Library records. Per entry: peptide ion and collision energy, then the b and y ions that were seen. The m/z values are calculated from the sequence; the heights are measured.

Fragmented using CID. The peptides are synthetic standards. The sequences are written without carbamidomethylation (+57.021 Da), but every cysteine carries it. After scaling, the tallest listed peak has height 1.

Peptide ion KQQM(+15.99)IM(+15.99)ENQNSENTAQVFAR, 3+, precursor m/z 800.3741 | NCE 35
246.1561|0.12 = y2
257.1608|0.02 = b2
385.2194|0.02 = b3
393.2245|0.72 = y3
396.6908|0.09 = b6++
453.7432|0.02 = y8++
461.2121|0.05 = b7++
492.2929|0.58 = y4
518.2335|0.07 = b8++
532.2548|0.12 = b4
561.7805|0.09 = y10++
582.2628|0.37 = b9++
618.8020|0.14 = y11++
620.3515|0.56 = y5
639.2843|0.67 = b10++
645.3389|0.42 = b5
682.8313|0.60 = y12++
691.3886|0.70 = y6
739.8528|0.42 = y13++
747.3216|0.77 = b12++
792.3743|0.84 = b6
854.8669|0.49 = b14++
877.8918|0.14 = y15++
890.3854|0.40 = b15++
906.4792|0.67 = y8
921.4169|0.16 = b7
954.4147|0.44 = b16++
1003.9490|1.00 = b17++
1007.9515|0.07 = y17++
1035.5217|0.47 = y9
1071.9808|0.05 = y18++
1077.4832|0.51 = b18++
1113.0017|0.26 = b19++
1122.5538|0.40 = y10
1136.0100|0.02 = y19++
1163.5183|0.14 = b9
1236.5967|0.21 = y11
1277.5613|0.12 = b10
1364.5933|0.05 = b11
1493.6359|0.05 = b12

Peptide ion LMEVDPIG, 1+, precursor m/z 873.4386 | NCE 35
286.1761|0.18 = y3
374.1744|0.10 = b3
401.2031|0.21 = y4
473.2428|0.06 = b4
500.2715|0.06 = y5
588.2698|0.74 = b5
629.3141|0.07 = y6
685.3225|0.06 = b6
798.4066|1.00 = b7

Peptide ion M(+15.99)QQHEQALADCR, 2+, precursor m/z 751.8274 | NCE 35
276.1013|0.12 = b2
335.1496|1.00 = y2
404.1598|0.12 = b3
450.1765|0.42 = y3
521.2137|0.75 = y4
541.2188|0.17 = b4
550.2511|0.08 = y9++
634.2977|0.46 = y5
670.2614|0.42 = b5
705.3348|0.62 = y6
798.3199|0.21 = b6
833.3934|0.38 = y7
869.3571|0.25 = b7
962.4360|0.58 = y8
982.4411|0.54 = b8
1053.4781|0.29 = b9
1099.4949|0.62 = y9
1168.5051|0.58 = b10
1227.5535|0.12 = y10
1328.5358|0.08 = b11

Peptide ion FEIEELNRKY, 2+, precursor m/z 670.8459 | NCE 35
277.1183|0.54 = b2
310.1761|0.06 = y2
390.2024|0.12 = b3
411.7271|0.05 = y6++
466.2773|0.09 = y3
476.2484|0.09 = y7++
516.2615|0.02 = b8++
519.2449|0.08 = b4
532.7904|1.00 = y8++
580.3202|0.52 = y4
597.3117|0.16 = y9++
648.2875|0.11 = b5
693.4042|0.38 = y5
761.3716|0.04 = b6
822.4468|0.51 = y6
875.4146|0.01 = b7
951.4894|0.50 = y7
1031.5156|0.19 = b8
1064.5735|0.29 = y8
1159.6106|0.02 = b9

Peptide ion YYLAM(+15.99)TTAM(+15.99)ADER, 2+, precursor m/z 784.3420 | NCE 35
304.1616|0.41 = y2
327.1339|0.51 = b2
419.1885|0.17 = y3
440.2180|0.39 = b3
490.2256|0.30 = y4
511.2551|0.19 = b4
529.2181|0.08 = y9++
564.7366|0.07 = y10++
621.2787|0.62 = y11++
637.2610|0.46 = y5
658.2905|0.31 = b5
702.8103|0.10 = y12++
708.2981|0.65 = y6
759.3382|0.16 = b6
809.3458|0.66 = y7
860.3859|0.12 = b7
910.3935|1.00 = y8
931.4230|0.10 = b8
1057.4288|0.96 = y9
1078.4584|0.13 = b9
1128.4659|0.97 = y10
1149.4955|0.12 = b10
1241.5500|0.33 = y11
1264.5225|0.25 = b11
1393.5651|0.08 = b12